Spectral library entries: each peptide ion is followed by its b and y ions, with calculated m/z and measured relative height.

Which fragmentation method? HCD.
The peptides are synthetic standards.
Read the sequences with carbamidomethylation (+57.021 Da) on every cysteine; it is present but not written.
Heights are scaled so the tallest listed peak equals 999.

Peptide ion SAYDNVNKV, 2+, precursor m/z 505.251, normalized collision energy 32
	118.09   122 y1
	159.08   999 b2
	246.18   484 y2
	287.17   7 y5^2+
	322.14   87 b3
	360.22   781 y3
	426.22   156 y7^2+
	437.17   81 b4
	459.29   235 y4
	461.74   11 y8^2+
	551.21   49 b5
	573.34   610 y5
	650.28   82 b6
	688.36   969 y6
	851.43   919 y7
	922.46   81 y8

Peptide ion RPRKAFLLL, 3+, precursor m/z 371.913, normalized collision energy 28
	132.10   430 y1
	245.19   77 y2
	254.16   22 b2
	378.74   160 b6^2+
	435.28   999 b7^2+
	491.82   979 b8^2+
	756.46   26 b6
	869.55   27 b7

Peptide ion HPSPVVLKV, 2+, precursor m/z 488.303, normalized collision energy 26
	118.09   60 y1
	235.12   437 b2
	246.18   418 y2
	309.17   39 b6^2+
	322.15   49 b3
	327.73   44 y6^2+
	359.27   102 y3
	365.72   13 b7^2+
	419.77   343 y8^2+
	429.76   98 b8^2+
	458.33   31 y4
	518.27   120 b5
	617.34   481 b6
	654.45   139 y6
	730.42   999 b7
	741.49   214 y7
	838.54   572 y8
	858.52   28 b8

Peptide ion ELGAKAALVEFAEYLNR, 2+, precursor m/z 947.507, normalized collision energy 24
	175.12   129 y1
	243.13   39 b2
	289.16   148 y2
	300.16   150 b3
	371.19   330 b4
	402.25   120 y3
	499.29   306 b5
	565.31   338 y4
	565.32   338 b11^2+
	570.32   691 b6
	641.36   590 b7
	694.35   242 y5
	754.45   588 b8
	762.41   548 y13^2+
	765.39   271 y6
	797.93   137 y14^2+
	826.44   442 y15^2+
	853.51   539 b9
	882.99   438 y16^2+
	912.46   570 y7
	982.56   259 b10
	1041.50   999 y8
	1129.63   116 b11
	1140.57   990 y9
	1200.66   87 b12
	1253.65   645 y10
	1324.69   810 y11
	1329.70   124 b13
	1395.73   885 y12
	1492.77   49 b14
	1523.82   144 y13
	1605.85   46 b15
	1651.88   42 y15
	1719.90   33 b16

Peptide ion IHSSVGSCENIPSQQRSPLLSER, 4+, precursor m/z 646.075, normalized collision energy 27
	251.15   21 b2
	334.67   5 b7^2+
	338.18   5 b3
	466.59   131 y12^3+
	479.21   17 b9^2+
	504.28   16 y4
	504.28   16 y13^3+
	524.28   25 b5
	536.23   73 b10^2+
	543.31   13 y9^2+
	581.30   26 b6
	592.77   59 b11^2+
	594.28   5 b16^3+
	607.34   7 y10^2+
	650.85   39 y11^2+
	668.34   32 b7
	699.38   999 y12^2+
	755.92   50 y13^2+
	812.94   91 y14^2+
	828.37   20 b8
	877.46   41 y15^2+
	957.41   28 b9
	1071.45   77 b10
	1184.54   24 b11

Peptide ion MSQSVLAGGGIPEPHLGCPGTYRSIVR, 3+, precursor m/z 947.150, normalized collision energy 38
	175.12   825 y1
	219.08   392 b2
	347.14   94 b3
	434.17   92 b4
	474.30   87 y4
	633.32   121 y11^2+
	689.87   64 y12^2+
	758.40   139 y13^2+
	806.92   999 y14^2+
	919.97   373 y16^2+
	1005.02   78 y18^2+
	1033.53   129 y19^2+
	1048.59   54 y9
	1062.04   367 y20^2+
	1097.56   299 y21^2+
	1098.56   112 b12
	1154.10   246 y22^2+
	1227.09   62 b24^2+
	1265.64   56 y11

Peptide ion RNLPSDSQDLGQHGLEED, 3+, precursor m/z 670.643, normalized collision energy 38
	134.04   701 y1
	241.15   22 b4^2+
	263.09   81 y2
	271.15   171 b2
	342.18   39 b6^2+
	384.24   932 b3
	385.69   39 b7^2+
	392.13   22 y3
	481.29   29 b4
	507.24   55 b9^2+
	563.78   17 b10^2+
	568.32   207 b5
	683.35   999 b6
	699.29   143 y6
	724.85   107 b13^2+
	753.36   337 b14^2+
	770.38   159 b7
	809.90   61 b15^2+
	874.42   70 b16^2+
	884.37   116 y8
	898.44   85 b8
	997.46   84 y9
	1013.46   598 b9
	1112.49   48 y10
	1126.55   60 b10
	1183.57   92 b11
	1311.63   214 b12

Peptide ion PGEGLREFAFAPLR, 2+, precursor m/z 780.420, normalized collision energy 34
	155.08   142 b2
	175.12   953 y1
	284.12   97 b3
	288.20   102 y2
	341.15   105 b4
	385.26   221 y3
	454.23   57 b5
	456.29   120 y4
	479.24   165 b9^2+
	552.78   112 b10^2+
	553.81   78 y9^2+
	588.30   137 b11^2+
	603.36   89 y5
	610.33   119 b6
	636.82   77 b12^2+
	638.86   999 y11^2+
	674.40   216 y6
	703.38   55 y12^2+
	731.89   68 y13^2+
	739.37   79 b7
	821.47   275 y7
	886.44   82 b8
	950.51   352 y8
	957.48   187 b9
	1104.55   233 b10
	1175.58   574 b11
	1385.72   188 b13

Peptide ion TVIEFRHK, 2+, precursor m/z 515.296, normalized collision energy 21
	147.11   116 y1
	201.12   542 b2
	284.17   49 y2
	314.21   111 b3
	358.70   14 y5^2+
	415.24   999 y6^2+
	440.27   39 y3
	442.24   63 b7^2+
	443.25   75 b4
	464.77   79 y7^2+
	587.34   199 y4
	716.38   280 y5
	746.42   58 b6
	829.47   547 y6
	883.48   125 b7

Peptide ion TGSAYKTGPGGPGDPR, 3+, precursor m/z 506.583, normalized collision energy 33
	159.08   155 b2
	175.12   49 y1
	246.11   43 b3
	271.14   45 y5^2+
	272.17   999 y2
	299.65   7 y6^2+
	317.15   9 b4
	444.22   14 y4
	480.21   9 b5
	489.24   9 b11^2+
	519.77   7 y11^2+
	541.27   35 y5
	598.29   19 y6
	601.30   24 y12^2+
	608.30   24 b6
	636.82   18 y13^2+
	655.32   30 y7
	680.34   36 y14^2+
	708.85   28 y15^2+
	709.35   28 b7
	752.37   20 y8
	766.37   9 b8
	809.39   35 y9
	910.44   42 y10
	977.47   10 b11

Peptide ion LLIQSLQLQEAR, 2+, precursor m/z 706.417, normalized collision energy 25
	175.12   74 y1
	227.18   999 b2
	246.16   141 y2
	340.26   234 b3
	372.70   5 y6^2+
	375.20   214 y3
	429.25   6 y7^2+
	468.32   141 b4
	472.76   6 y8^2+
	503.26   295 y4
	536.79   221 y9^2+
	555.35   133 b5
	593.33   561 y10^2+
	616.34   341 y5
	649.88   51 y11^2+
	668.43   70 b6
	744.40   447 y6
	796.49   66 b7
	857.48   277 y7
	909.58   46 b8
	944.52   784 y8
	1037.64   21 b9
	1072.57   569 y9
	1166.68   15 b10
	1185.66   236 y10
	1237.72   9 b11
	1298.74   11 y11